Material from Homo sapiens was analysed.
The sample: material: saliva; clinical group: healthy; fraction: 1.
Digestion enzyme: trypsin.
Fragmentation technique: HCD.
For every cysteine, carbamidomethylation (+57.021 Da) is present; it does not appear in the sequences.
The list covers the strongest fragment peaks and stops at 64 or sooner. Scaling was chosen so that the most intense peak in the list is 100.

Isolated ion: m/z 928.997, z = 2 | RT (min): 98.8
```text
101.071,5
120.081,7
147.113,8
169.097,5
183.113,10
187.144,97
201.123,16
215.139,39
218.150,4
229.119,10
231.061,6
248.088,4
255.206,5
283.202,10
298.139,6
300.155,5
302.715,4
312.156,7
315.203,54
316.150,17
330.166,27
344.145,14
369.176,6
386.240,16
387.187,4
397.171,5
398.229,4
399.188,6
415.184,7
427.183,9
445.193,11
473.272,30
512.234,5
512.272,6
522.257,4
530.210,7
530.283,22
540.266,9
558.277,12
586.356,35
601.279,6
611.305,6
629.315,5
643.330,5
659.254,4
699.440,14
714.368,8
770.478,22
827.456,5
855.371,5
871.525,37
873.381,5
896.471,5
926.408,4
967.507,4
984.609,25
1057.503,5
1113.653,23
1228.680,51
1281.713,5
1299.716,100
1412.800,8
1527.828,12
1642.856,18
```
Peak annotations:
147.113 → y1
218.150 → y2
315.203 → y3
386.240 → y4
473.272 → y5
586.356 → y6
699.440 → y7
770.478 → y8
871.525 → y9
984.609 → y10
1113.653 → y11
1228.680 → y12
1299.716 → y13
1412.800 → y14
1527.828 → y15
1642.856 → y16
215.139 → b2
330.166 → b3
445.193 → b4
558.277 → b5
629.315 → b6
873.381 → b8
201.123 → y2-NH3
1281.713 → y13-H2O
312.156 → b3-H2O
427.183 → b4-H2O
540.266 → b5-H2O
611.305 → b6-H2O
855.371 → b8-H2O
187.144 → a2
530.283 → a5
169.097 → internal AP
229.119 → internal LD
231.061 → internal DN[+0.9840]
300.155 → internal N[+0.9840]LA
344.145 → internal LDN[+0.9840]
415.184 → internal DN[+0.9840]LA
Peptide: TLDN[+0.9840]LADELTAILSAPAK
Probability: 0.99
Modified residues: deamidation on N4
Theoretical neutral mass: 1855.9779 Da
Explained intensity: 83%
Bonds covered: 16 of 17
From protein: Guanylate-binding protein 6 (GBP6, Q6ZN66)
Location: 596-613
Neutral mass: 1855.979 Da